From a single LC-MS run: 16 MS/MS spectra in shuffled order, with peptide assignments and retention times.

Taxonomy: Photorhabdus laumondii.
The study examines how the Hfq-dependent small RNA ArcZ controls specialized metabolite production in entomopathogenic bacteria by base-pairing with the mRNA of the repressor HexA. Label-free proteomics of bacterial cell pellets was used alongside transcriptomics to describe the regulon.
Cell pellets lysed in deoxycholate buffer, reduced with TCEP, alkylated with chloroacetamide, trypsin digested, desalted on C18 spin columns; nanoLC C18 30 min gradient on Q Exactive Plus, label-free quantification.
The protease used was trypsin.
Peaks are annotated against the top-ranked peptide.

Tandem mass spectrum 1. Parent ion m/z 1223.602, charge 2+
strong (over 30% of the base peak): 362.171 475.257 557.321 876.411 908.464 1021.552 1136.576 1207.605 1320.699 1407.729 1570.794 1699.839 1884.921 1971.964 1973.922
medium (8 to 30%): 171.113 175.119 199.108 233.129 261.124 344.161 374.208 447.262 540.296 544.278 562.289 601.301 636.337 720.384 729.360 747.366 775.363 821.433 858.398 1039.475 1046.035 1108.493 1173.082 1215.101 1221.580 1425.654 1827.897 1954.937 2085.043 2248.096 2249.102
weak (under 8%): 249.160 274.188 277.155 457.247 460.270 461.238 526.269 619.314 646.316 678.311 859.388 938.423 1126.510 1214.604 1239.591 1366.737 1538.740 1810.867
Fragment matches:
175.119  y1+ +R
274.188  y2+ +V
460.270  y3+ +W
557.321  y4+ +P
720.384  y5+ +Y
821.433  y6+ +T
908.464  y7+ +S
1021.552  y8+ +I
1136.576  y9+ +D
1207.605  y10+ +A
1320.699  y11+ +I
1407.729  y12+ +S
1570.794  y13+ +Y
1699.839  y14+ +E
1827.897  y15+ +Q
1884.921  y16+ +G
1971.964  y17+ +S
2085.043  y18+ +L
2248.096  y19+ +Y
1173.082  y20++ +P
199.108  b2+ +TP
362.171  b3+ +Y
475.257  b4+ +L
562.289  b5+ +S
619.314  b6+ +G
747.366  b7+ +Q
876.411  b8+ +E
1039.475  b9+ +Y
1126.510  b10+ +S
1239.591  b11+ +I
1425.654  b13+ +AD
1538.740  b14+ +I
540.296  y4-NH3+
1810.867  y15-NH3+
1954.937  y17-NH3+
344.161  b3-H2O+
457.247  b4-H2O+
544.278  b5-H2O+
601.301  b6-H2O+
729.360  b7-H2O+
858.398  b8-H2O+
859.388  b8-NH3+
1108.493  b10-H2O+
1221.580  b11-H2O+
171.113  a2+
447.262  a4+
1214.604  p-H2O++
233.129  int. PY-CO
249.160  int. YL-CO
261.124  int. PY
277.155  int. YL
374.208  int. PYL
461.238  int. PYLS
646.316  int. PYLSGQ
1215.101  p-H2O++ M+1
2249.102  y19+ M+1
Ranking:
1. TPYLSGQEYSIADISTYPWVR, 0.99
tR = 68.5 min

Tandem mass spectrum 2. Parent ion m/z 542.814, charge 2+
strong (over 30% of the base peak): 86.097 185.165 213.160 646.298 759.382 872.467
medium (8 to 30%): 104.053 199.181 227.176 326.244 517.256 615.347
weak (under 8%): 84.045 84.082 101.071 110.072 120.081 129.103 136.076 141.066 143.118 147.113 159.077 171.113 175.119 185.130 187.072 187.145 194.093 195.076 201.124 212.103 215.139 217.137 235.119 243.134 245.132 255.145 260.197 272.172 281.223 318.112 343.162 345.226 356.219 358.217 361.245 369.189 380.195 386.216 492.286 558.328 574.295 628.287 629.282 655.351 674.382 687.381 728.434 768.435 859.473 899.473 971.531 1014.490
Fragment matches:
175.119  y1+ +R
272.172  y2+ +P
386.216  y3+ +N
517.256  y4+ +M
646.298  y5+ +E
759.382  y6+ +I
380.195  y6++
872.467  y7+ +I
971.531  y8+ +V
213.160  b2+ +LV
326.244  b3+ +I
255.145  y2-NH3+
369.189  y3-NH3+
628.287  y5-H2O+
185.165  a2+
199.181  int. II-CO
212.103  int. NP
215.139  int. IE-CO
227.176  int. II
243.134  int. IE
356.219  int. IIE
84.045  imm E-H2O
86.097  imm L/I
104.053  imm M
Ranking:
1. LVIIEMNPR, 0.99
tR = 43.1 min

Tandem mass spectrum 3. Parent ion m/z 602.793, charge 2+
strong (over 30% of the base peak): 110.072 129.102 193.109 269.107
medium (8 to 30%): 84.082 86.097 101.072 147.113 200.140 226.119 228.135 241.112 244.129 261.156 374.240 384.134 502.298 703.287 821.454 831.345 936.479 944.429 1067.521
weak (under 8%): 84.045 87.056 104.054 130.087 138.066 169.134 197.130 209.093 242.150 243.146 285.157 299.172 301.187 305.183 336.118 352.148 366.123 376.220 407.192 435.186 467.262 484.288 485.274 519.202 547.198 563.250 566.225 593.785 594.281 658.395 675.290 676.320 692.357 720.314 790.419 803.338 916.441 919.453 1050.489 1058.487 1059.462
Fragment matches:
147.113  y1+ +K
261.156  y2+ +N
374.240  y3+ +L
502.298  y4+ +Q
301.187  y5++ +V
658.395  y6+ +G
821.454  y7+ +Y
936.479  y8+ +D
1067.521  y9+ +M
269.107  b2+ +HM
384.134  b3+ +D
547.198  b4+ +Y
703.287  b6+ +GV
352.148  b6++
831.345  b7+ +Q
944.429  b8+ +L
129.102  y1-H2O+
130.087  y1-NH3+
243.146  y2-H2O+
244.129  y2-NH3+
484.288  y4-H2O+
485.274  y4-NH3+
919.453  y8-NH3+
1050.489  y9-NH3+
366.123  b3-H2O+
241.112  a2+
519.202  a4+
675.290  a6+
916.441  a8+
593.785  p-H2O++
594.281  p-NH3++
200.140  int. VQ-CO
228.135  int. VQ
242.150  int. QL
285.157  int. GVQ
336.118  int. DYG
435.186  int. DYGV
84.045  imm Q-NH3
84.082  imm K-NH3
86.097  imm L/I
87.056  imm N
101.072  imm Q
104.054  imm M
110.072  imm H
Ranking:
1. HMDYGVQLNK, 0.99
tR = 22.0 min

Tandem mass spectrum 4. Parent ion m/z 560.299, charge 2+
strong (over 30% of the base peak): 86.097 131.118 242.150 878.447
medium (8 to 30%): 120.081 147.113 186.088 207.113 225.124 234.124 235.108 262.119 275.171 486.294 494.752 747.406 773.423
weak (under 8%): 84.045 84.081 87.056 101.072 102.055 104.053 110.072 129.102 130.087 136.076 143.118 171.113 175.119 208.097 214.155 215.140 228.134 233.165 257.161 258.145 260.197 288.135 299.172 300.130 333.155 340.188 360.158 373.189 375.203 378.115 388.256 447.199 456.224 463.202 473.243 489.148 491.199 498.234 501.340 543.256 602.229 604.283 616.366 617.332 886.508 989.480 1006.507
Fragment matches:
147.113  y1+ +K
275.171  y2+ +Q
388.256  y3+ +L
501.340  y4+ +L
616.366  y5+ +D
747.406  y6+ +M
878.447  y7+ +M
1006.507  y8+ +Q
242.150  b2+ +LQ
373.189  b3+ +M
129.102  y1-H2O+
130.087  y1-NH3+
257.161  y2-H2O+
258.145  y2-NH3+
989.480  y8-NH3+
494.752  y8-H2O++
225.124  b2-NH3+
602.229  b5-NH3+
214.155  a2+
360.158  int. MDL
378.115  int. MMD
473.243  int. MDLL
491.199  int. MMDL
84.045  imm Q-NH3
84.081  imm K-NH3
86.097  imm L/I
101.072  imm Q
104.053  imm M
Ranking:
1. LQMMDLLQK, 0.99
Further peaks fit a co-eluting peptide: SFIGVMPEIK [z=2] - b2+ 235.108, y2+ 260.197, y4+ 486.294, y5+ 617.332, y7+ 773.423, y8+ 886.508
tR = 51.4 min

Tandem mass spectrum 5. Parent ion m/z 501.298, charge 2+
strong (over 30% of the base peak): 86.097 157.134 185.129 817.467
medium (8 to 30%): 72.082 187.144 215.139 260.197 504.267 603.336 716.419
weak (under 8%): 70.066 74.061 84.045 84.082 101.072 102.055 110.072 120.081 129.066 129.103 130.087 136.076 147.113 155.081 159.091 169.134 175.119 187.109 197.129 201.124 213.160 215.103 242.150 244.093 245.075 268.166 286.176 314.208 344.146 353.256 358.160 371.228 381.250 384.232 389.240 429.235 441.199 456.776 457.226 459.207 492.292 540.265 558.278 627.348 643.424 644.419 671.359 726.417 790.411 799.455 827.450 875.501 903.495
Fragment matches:
147.113  y1+ +K
260.197  y2+ +L
389.240  y3+ +E
504.267  y4+ +D
603.336  y5+ +V
716.419  y6+ +L
817.467  y7+ +T
185.129  b2+ +AI
286.176  b3+ +T
129.103  y1-H2O+
130.087  y1-NH3+
371.228  y3-H2O+
799.455  y7-H2O+
456.776  y8-H2O++
268.166  b3-H2O+
381.250  b4-H2O+
157.134  a2+
492.292  p-H2O++
187.109  int. VD-CO
187.144  int. IT-CO
197.129  int. IT-H2O
213.160  int. LV
215.103  int. VD
215.139  int. IT
245.075  int. DE
314.208  int. TLV
344.146  int. VDE
358.160  int. DEL
429.235  int. TLVD
457.226  int. LVDE
72.082  imm V
74.061  imm T
84.045  imm E-H2O
84.082  imm K-NH3
86.097  imm L/I
102.055  imm E
Ranking:
1. AITLVDELK, 0.99
tR = 44.1 min

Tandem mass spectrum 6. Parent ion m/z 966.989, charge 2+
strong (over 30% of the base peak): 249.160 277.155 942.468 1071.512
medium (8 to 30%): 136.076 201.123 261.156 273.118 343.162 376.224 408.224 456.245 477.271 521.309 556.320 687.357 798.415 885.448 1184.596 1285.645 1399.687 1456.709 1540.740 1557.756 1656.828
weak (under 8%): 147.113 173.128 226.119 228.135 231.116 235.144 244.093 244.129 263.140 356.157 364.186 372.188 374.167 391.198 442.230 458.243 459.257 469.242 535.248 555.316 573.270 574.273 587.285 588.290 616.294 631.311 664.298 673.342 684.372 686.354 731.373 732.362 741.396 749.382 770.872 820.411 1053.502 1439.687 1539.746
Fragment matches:
147.113  y1+ +K
261.156  y2+ +N
408.224  y3+ +F
521.309  y4+ +L
684.372  y5+ +Y
741.396  y6+ +G
798.415  y7+ +G
885.448  y8+ +S
942.468  y9+ +G
1071.512  y10+ +E
1184.596  y11+ +L
1285.645  y12+ +T
1399.687  y13+ +N
1456.709  y14+ +G
1557.756  y15+ +T
1656.828  y16+ +V
277.155  b2+ +LY
376.224  b3+ +V
477.271  b4+ +T
749.382  b7+ +GNT
244.129  y2-NH3+
391.198  y3-NH3+
1053.502  y10-H2O+
1439.687  y14-NH3+
1539.746  y15-H2O+
1540.740  y15-NH3+
770.872  y15-NH3++
459.257  b4-H2O+
631.311  b6-NH3+
731.373  b7-H2O+
732.362  b7-NH3+
249.160  a2+
173.128  int. VT-CO
201.123  int. VT
235.144  int. YV-CO
263.140  int. YV
273.118  int. TGN
364.186  int. YVT
372.188  int. VTGN
374.167  int. TGNT
136.076  imm Y
Ranking:
1. LYVTGNTLEGSGGYLFNK, 0.99
tR = 51.3 min

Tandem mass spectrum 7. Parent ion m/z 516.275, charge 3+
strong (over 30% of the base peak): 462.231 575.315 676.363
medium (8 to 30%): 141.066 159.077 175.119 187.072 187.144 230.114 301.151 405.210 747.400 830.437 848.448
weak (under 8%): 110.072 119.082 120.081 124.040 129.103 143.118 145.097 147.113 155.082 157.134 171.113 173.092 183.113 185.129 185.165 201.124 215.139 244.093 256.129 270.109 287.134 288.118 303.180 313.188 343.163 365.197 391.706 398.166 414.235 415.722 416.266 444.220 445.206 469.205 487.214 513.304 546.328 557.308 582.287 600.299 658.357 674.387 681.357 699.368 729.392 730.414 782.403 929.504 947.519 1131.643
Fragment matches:
175.119  y1+ +R
405.210  y3+ +TE
462.231  y4+ +G
575.315  y5+ +L
676.363  y6+ +T
747.400  y7+ +A
848.448  y8+ +T
947.519  y9+ +V
1131.643  y11+ +AL
187.072  b2+ +GE
288.118  b3+ +T
487.214  b5+ +QA
600.299  b6+ +L
699.368  b7+ +V
287.134  y2-NH3+
444.220  y4-H2O+
445.206  y4-NH3+
557.308  y5-H2O+
658.357  y6-H2O+
729.392  y7-H2O+
365.197  y7-H2O++
830.437  y8-H2O+
415.722  y8-H2O++
929.504  y9-H2O+
270.109  b3-H2O+
398.166  b4-H2O+
469.205  b5-H2O+
582.287  b6-H2O+
681.357  b7-H2O+
782.403  b8-H2O+
159.077  a2+
143.118  int. LG-CO
145.097  int. TA-CO
155.082  int. TA-H2O
157.134  int. AL-CO
171.113  int. LG
173.092  int. TA
183.113  int. VT-H2O
185.129  int. AL
187.144  int. TL-CO
201.124  int. VT
215.139  int. TL
230.114  int. TQ
301.151  int. TQA
313.188  int. QAL
414.235  int. TQAL
Ranking:
1. GETQALVTATLGTER, 0.99
tR = 39.2 min

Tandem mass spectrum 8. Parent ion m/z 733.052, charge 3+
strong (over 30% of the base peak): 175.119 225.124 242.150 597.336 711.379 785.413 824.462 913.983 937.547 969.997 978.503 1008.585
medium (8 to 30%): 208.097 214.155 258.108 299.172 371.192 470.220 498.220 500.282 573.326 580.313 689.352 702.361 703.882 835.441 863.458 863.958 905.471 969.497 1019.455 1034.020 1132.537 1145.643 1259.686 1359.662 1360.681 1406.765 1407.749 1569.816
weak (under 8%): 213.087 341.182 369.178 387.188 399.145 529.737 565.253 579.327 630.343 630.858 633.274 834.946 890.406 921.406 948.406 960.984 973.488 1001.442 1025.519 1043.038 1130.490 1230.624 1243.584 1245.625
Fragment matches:
175.119  y1+ +R
500.282  y4+ +PID
597.336  y5+ +P
299.172  y5++
711.379  y6+ +N
824.462  y7+ +I
937.547  y8+ +I
1008.585  y9+ +A
1145.643  y10+ +H
573.326  y10++
1259.686  y11+ +N
630.343  y11++
1406.765  y12+ +F
703.882  y12++
1569.816  y13+ +Y
785.413  y13++
834.946  y14++ +V
863.458  y15++ +G
913.983  y16++ +T
978.503  y17++ +E
242.150  b2+ +IQ
371.192  b3+ +E
579.327  y5-H2O+
580.313  y5-NH3+
905.471  y16-NH3++
969.497  y17-H2O++
969.997  y17-NH3++
1034.020  y18-NH3++
225.124  b2-NH3+
1243.584  b11-NH3+
214.155  a2+
258.108  int. QE
387.188  int. ETGV
470.220  int. FNHA
835.441  y14++ M+1
863.958  y15++ M+1
1407.749  y12+ M+1
Ranking:
1. IQETGVYFNHAIINPPIDR, 0.99
tR = 48.1 min

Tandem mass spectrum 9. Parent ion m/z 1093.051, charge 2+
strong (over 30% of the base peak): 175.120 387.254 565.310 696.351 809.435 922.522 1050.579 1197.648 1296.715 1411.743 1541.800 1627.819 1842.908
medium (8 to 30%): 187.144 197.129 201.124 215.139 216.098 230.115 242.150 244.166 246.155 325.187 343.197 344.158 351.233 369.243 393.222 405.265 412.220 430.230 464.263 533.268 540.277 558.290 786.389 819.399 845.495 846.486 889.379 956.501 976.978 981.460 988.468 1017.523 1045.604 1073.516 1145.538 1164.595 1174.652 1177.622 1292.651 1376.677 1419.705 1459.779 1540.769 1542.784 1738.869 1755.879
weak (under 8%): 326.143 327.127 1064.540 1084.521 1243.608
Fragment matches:
175.120  y1+ +R
246.155  y2+ +A
393.222  y3+ +F
464.263  y4+ +A
565.310  y5+ +T
696.351  y6+ +M
809.435  y7+ +I
922.522  y8+ +L
1050.579  y9+ +Q
1197.648  y10+ +F
1296.715  y11+ +V
1411.743  y12+ +D
1627.819  y14+ +SE
1755.879  y15+ +Q
1842.908  y16+ +S
215.139  b2+ +LT
343.197  b3+ +Q
430.230  b4+ +S
558.290  b5+ +Q
988.468  b9+
1376.677  b12+ +FQL
976.978  y17-H2O++
197.129  b2-H2O+
325.187  b3-H2O+
412.220  b4-H2O+
540.277  b5-H2O+
187.144  a2+
216.098  int. QS
230.115  int. TQ
242.150  int. QL
326.143  int. QSQ-H2O
344.158  int. QSQ
Ranking:
1. LTQSQSEDVFQLIMTAFAR, 0.99
tR = 86.0 min

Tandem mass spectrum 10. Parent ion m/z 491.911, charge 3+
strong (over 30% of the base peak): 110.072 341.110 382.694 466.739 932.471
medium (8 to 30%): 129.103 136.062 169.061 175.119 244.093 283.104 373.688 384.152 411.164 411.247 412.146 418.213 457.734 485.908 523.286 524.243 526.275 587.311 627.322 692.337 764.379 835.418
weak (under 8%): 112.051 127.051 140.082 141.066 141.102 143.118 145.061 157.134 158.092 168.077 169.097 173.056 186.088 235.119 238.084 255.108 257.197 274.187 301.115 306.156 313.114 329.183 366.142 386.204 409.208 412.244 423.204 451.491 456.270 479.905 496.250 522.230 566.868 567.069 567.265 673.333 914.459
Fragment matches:
175.119  y1+ +R
274.187  y2+ +V
411.247  y3+ +H
526.275  y4+ +D
627.322  y5+ +T
764.379  y6+ +H
382.694  y6++
835.418  y7+ +A
418.213  y7++
932.471  y8+ +P
466.739  y8++
523.286  y9++ +I
587.311  y11++ +GA
673.333  y13++ +GD
186.088  b2+ +QG
301.115  b3+ +D
373.688  y6-H2O++
409.208  y7-H2O++
914.459  y8-H2O+
457.734  y8-H2O++
168.077  b2-H2O+
169.061  b2-NH3+
283.104  b3-H2O+
341.110  b4-NH3+
411.164  b5-H2O+
412.146  b5-NH3+
524.243  b6-H2O+
692.337  b8-H2O+
158.092  a2+
485.908  p-H2O+++
141.102  int. PA-CO
145.061  int. GD-CO
169.097  int. PA
173.056  int. GD
244.093  int. DGA
306.156  int. PAH
522.230  int. PAHTD
110.072  imm H
412.244  y3+ M+1
Ranking:
1. QGDGAIPAHTDHVR, 0.99
tR = 12.4 min

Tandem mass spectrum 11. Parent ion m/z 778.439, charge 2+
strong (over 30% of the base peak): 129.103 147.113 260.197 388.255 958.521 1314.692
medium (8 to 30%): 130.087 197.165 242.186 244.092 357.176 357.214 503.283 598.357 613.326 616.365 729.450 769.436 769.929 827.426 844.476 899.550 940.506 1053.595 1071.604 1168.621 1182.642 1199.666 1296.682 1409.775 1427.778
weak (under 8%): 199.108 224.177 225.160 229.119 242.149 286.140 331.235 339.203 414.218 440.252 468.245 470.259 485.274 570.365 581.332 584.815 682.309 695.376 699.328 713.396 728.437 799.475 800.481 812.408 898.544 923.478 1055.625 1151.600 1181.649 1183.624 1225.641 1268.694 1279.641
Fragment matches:
147.113  y1+ +K
260.197  y2+ +L
331.235  y3+ +A
388.255  y4+ +G
503.283  y5+ +D
616.365  y6+ +L
729.450  y7+ +L
844.476  y8+ +D
958.521  y9+ +N
1071.604  y10+ +L
1199.666  y11+ +Q
1314.692  y12+ +D
1427.778  y13+ +L
242.186  b2+ +KL
357.214  b3+ +D
485.274  b4+ +Q
598.357  b5+ +L
827.426  b7+ +ND
414.218  b7++
940.506  b8+ +L
1053.595  b9+ +L
1168.621  b10+ +D
584.815  b10++
1225.641  b11+ +G
613.326  b11++
1296.682  b12+ +A
1409.775  b13+ +L
129.103  y1-H2O+
130.087  y1-NH3+
1181.649  y11-H2O+
1182.642  y11-NH3+
224.177  b2-H2O+
225.160  b2-NH3+
339.203  b3-H2O+
468.245  b4-NH3+
581.332  b5-NH3+
695.376  b6-NH3+
923.478  b8-NH3+
1151.600  b10-NH3+
570.365  a5+
1268.694  a12+
769.436  p-H2O++
769.929  p-NH3++
229.119  int. LD
244.092  int. DQ
286.140  int. LDG
357.176  int. LDQ
470.259  int. LDQL
Ranking:
1. KLDQLNDLLDGALK, 0.99
Further peaks fit a co-eluting peptide: AAVEEGVVAGGGVALVR [z=2] - b3+ 242.149, y8+ 728.437, y9+ 799.475, y10+ 898.544
tR = 56.1 min

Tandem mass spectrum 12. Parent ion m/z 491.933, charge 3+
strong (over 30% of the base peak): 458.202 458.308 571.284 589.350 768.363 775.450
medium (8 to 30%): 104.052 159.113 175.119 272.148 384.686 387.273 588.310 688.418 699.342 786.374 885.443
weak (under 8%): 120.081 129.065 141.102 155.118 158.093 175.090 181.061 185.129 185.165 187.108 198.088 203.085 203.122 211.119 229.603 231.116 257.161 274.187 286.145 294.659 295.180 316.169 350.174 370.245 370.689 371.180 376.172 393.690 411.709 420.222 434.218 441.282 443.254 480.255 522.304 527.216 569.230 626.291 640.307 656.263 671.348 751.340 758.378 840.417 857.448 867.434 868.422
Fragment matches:
175.119  y1+ +R
274.187  y2+ +V
387.273  y3+ +L
458.308  y4+ +A
589.350  y5+ +M
295.180  y5++
688.418  y6+ +V
775.450  y7+ +S
458.202  b4+
229.603  b4++
571.284  b5+ +L
286.145  b5++
699.342  b6+ +Q
350.174  b6++
786.374  b7+ +S
393.690  b7++
885.443  b8+ +V
158.093  y1-NH3+
257.161  y2-NH3+
370.245  y3-NH3+
441.282  y4-NH3+
443.254  y8-H2O++
211.119  b2-NH3+
768.363  b7-H2O+
384.686  b7-H2O++
867.434  b8-H2O+
868.422  b8-NH3+
434.218  b8-H2O++
671.348  a6+
758.378  a7+
857.448  a8+
159.113  int. SV-CO
175.090  int. MA-CO
185.129  int. AL
187.108  int. SV
203.085  int. MA
203.122  int. VM-CO
231.116  int. VM
316.169  int. MAL
104.052  imm M
Ranking:
1. ARDDLQSVMALVR, 0.99
tR = 51.3 min

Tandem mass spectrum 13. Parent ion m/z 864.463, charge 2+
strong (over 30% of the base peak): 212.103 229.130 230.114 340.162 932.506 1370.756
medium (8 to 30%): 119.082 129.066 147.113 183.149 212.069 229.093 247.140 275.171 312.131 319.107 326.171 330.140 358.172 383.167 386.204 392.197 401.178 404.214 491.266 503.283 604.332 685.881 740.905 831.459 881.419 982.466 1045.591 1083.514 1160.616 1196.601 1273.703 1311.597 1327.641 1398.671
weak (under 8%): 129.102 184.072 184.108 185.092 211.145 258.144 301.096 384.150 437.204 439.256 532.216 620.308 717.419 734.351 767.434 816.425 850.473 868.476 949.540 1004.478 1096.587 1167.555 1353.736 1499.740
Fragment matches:
147.113  y1+ +K
275.171  y2+ +Q
404.214  y3+ +E
503.283  y4+ +V
604.332  y5+ +T
717.419  y6+ +L
831.459  y7+ +N
932.506  y8+ +T
1045.591  y9+ +I
1160.616  y10+ +D
1273.703  y11+ +L
1370.756  y12+ +P
685.881  y12++
129.066  b2+ +GA
230.114  b3+ +T
358.172  b4+ +Q
129.102  y1-H2O+
258.144  y2-NH3+
386.204  y3-H2O+
1353.736  y12-NH3+
740.905  y13-H2O++
212.103  b3-H2O+
340.162  b4-H2O+
183.149  int. PL-CO
211.145  int. PL
326.171  int. PLD
439.256  int. PLDI
Ranking:
1. GATQPLDITNLTVEQK, 0.99
tR = 46.0 min

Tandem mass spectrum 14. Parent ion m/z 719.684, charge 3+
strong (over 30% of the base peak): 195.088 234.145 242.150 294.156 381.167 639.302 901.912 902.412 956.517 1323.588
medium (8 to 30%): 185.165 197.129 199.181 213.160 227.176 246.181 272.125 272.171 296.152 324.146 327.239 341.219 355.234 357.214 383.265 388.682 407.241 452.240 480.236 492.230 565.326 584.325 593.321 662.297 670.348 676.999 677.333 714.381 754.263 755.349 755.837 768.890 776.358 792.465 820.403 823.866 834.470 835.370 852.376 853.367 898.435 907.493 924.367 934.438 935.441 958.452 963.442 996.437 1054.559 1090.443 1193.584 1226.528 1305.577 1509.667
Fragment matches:
234.145  y2+ +SK
492.230  y4+ +EE
639.302  y5+ +F
776.358  y6+ +H
388.682  y6++
996.437  y8+ +GY
1226.528  y10+ +TE
1323.588  y11+ +P
662.297  y11++
1509.667  y12+ +W
823.866  y13++ +H
852.376  y14++ +G
901.912  y15++ +V
958.452  y16++ +I
676.999  y17+++ +I
242.150  b3+ +GAI
355.234  b4+ +I
834.470  b8+
1305.577  y11-H2O+
327.239  a4+
185.165  int. IV-CO
195.088  int. GH
199.181  int. II-CO
213.160  int. IV
227.176  int. II
294.156  int. VGH
296.152  int. HW-CO
324.146  int. HW
381.167  int. GHW
383.265  int. IIVG
407.241  int. IVGH
480.236  int. VGHW
677.333  y17+++ M+1
902.412  y15++ M+1
Ranking:
1. GAIIVGHWPTEGYHFEESK, 0.99
Further peaks fit a co-eluting peptide: VGDLFDKEAFAVK [z=2] - y2+ 246.181, b3+ 272.125, y7+ 792.465, y8+ 907.493, y9+ 1054.559, b11+ 1193.584
tR = 43.1 min

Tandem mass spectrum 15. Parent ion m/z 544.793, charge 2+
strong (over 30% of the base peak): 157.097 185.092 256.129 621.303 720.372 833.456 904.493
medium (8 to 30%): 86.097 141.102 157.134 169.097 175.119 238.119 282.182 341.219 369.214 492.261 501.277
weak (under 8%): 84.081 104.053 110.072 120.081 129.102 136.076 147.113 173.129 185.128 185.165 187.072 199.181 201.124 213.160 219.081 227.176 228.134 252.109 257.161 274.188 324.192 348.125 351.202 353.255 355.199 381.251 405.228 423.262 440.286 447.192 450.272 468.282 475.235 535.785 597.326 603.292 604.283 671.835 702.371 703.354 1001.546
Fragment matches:
175.119  y1+ +R
274.188  y2+ +V
405.228  y3+ +M
492.261  y4+ +S
621.303  y5+ +E
720.372  y6+ +V
833.456  y7+ +L
904.493  y8+ +A
1001.546  y9+ +P
501.277  y9++
185.092  b2+ +SP
256.129  b3+ +A
369.214  b4+ +L
468.282  b5+ +V
597.326  b6+ +E
257.161  y2-NH3+
475.235  y4-NH3+
603.292  y5-H2O+
238.119  b3-H2O+
351.202  b4-H2O+
450.272  b5-H2O+
157.097  a2+
228.134  a3+
341.219  a4+
440.286  a5+
535.785  p-H2O++
141.102  int. PA-CO
157.134  int. AL-CO
169.097  int. PA
185.128  int. AL
185.165  int. LV-CO
213.160  int. LV
219.081  int. SM
282.182  int. PAL
348.125  int. ESM
381.251  int. PALV
447.192  int. VESM
86.097  imm L/I
104.053  imm M
Ranking:
1. SPALVESMVR, 0.99
tR = 35.5 min

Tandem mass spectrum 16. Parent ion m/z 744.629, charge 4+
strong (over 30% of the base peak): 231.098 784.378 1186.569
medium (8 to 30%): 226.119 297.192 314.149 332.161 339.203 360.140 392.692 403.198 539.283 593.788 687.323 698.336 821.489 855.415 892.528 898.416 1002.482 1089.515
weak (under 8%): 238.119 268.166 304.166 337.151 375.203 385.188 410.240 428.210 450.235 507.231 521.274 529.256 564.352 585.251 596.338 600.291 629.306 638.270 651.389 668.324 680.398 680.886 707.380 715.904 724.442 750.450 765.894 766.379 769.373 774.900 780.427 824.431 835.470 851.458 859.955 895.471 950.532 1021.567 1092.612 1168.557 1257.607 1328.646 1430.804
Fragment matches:
529.256  y5+
600.291  y6+ +A
687.323  y7+ +S
784.378  y8+ +P
392.692  y8++
855.415  y9+ +A
428.210  y9++
1002.482  y10+ +F
1089.515  y11+ +S
1186.569  y12+ +P
593.788  y12++
1257.607  y13+ +A
629.306  y13++
1328.646  y14+ +A
231.098  b2+ +TE
360.140  b3+ +E
585.251  b5+ +PQ
698.336  b6+ +I
769.373  b7+ +A
898.416  b8+ +E
774.900  b15++
824.431  b16++ +V
859.955  b17++ +A
895.471  b18++ +A
1168.557  y12-H2O+
765.894  b15-H2O++
226.119  int. PQ
268.166  int. PVA
297.192  int. PAK
314.149  int. PSF-H2O
332.161  int. PSF
339.203  int. PQI
403.198  int. APSF
410.240  int. PQIA
507.231  int. PSAGGH
539.283  int. PQIAE
564.352  int. PAKPVA
Ranking:
1. TEEPQIAEPAKPVASVAAPSFAPSAGGHMK, 0.99
tR = 38.9 min